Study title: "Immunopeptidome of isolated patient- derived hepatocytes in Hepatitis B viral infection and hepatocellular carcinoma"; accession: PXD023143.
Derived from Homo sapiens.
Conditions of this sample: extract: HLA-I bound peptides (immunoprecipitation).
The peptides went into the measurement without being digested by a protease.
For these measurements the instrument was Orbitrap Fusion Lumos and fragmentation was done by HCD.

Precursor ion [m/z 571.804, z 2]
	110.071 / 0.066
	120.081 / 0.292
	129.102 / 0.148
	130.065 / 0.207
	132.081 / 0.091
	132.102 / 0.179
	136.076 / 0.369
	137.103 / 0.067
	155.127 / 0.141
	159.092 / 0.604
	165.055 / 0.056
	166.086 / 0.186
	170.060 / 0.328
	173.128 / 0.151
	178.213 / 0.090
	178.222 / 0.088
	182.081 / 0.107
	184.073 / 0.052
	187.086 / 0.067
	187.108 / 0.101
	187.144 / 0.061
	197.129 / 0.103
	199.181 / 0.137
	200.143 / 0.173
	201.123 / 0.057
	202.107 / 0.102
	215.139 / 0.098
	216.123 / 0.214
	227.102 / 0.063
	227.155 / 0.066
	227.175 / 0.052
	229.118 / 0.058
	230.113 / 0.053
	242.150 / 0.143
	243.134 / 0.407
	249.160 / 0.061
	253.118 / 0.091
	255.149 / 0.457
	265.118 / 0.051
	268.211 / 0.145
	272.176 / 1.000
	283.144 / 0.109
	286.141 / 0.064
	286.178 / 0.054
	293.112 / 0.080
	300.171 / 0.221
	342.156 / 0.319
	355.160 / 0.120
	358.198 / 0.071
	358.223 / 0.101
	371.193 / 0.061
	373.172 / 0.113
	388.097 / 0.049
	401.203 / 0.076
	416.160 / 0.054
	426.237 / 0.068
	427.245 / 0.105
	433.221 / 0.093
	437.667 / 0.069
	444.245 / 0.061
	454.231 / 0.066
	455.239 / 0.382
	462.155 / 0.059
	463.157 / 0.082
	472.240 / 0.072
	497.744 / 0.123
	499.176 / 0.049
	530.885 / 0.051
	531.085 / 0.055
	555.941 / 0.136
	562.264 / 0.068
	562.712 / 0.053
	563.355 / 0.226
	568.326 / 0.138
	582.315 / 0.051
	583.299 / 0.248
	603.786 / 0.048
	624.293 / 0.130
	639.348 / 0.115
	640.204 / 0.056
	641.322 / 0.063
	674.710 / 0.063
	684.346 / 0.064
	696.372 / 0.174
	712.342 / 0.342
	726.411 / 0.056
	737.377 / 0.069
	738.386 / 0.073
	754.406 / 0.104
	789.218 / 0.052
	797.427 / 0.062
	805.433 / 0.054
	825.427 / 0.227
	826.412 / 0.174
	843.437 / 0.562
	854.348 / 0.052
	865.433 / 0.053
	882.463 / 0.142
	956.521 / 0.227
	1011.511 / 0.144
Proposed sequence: WLFGHIQEL, 99%
Calculated monoisotopic mass: 1141.5920 Da | Intensity explained: 42% | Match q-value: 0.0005 | Protein: Cytochrome P450 4A11 (CYP4A11, Q02928) | Taxon: Homo sapiens
Assigned peaks: 110.071 is Imm-H, 120.081 is Imm-F, 132.102 is y1, 159.092 is Imm-W, 243.134 is y2-H2O, 272.176 is a2, 300.171 is b2, 342.156 is internal-FGH, 371.193 is y3-H2O, 433.221 is b7-NH3^2, 455.239 is internal-LFGH, 497.744 is b8-NH3^2, 639.348 is y5, 641.322 is b5, 696.372 is y6, 726.411 is a6, 754.406 is b6, 825.427 is y7-H2O, 826.412 is y7-NH3, 843.437 is y7, 865.433 is b7-NH3, 882.463 is b7, 956.521 is y8, 1011.511 is b8